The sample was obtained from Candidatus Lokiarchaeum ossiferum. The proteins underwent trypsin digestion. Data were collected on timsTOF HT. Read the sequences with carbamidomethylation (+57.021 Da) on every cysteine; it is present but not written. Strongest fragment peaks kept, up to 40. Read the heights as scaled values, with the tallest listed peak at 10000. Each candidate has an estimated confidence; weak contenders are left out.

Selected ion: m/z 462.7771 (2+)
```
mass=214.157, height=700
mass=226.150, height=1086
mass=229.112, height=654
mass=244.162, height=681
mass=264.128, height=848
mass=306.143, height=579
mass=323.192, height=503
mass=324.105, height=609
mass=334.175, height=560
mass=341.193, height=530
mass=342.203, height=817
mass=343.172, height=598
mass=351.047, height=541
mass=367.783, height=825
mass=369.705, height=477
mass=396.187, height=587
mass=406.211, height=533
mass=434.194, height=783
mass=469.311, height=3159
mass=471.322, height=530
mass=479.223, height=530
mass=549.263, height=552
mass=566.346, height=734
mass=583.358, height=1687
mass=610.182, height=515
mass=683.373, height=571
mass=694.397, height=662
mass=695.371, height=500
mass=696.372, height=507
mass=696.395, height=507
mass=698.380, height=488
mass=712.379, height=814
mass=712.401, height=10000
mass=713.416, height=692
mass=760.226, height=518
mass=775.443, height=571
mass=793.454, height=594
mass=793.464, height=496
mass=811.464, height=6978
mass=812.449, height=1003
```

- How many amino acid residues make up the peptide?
  The peptide has 8 residues.

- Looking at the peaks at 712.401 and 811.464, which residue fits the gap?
  Subtraction gives 99.063, which matches the residue mass of valine (V) (99.068).

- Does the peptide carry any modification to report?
  Negative.

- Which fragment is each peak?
  244.162: y2; 342.203: b3; 469.311: y4; 583.358: y5; 694.397: y6-H2O; 695.371: y6-NH3; 712.401: y6; 793.454: y7-H2O; 811.464: y7

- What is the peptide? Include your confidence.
    IVENPKPK, probability 0.99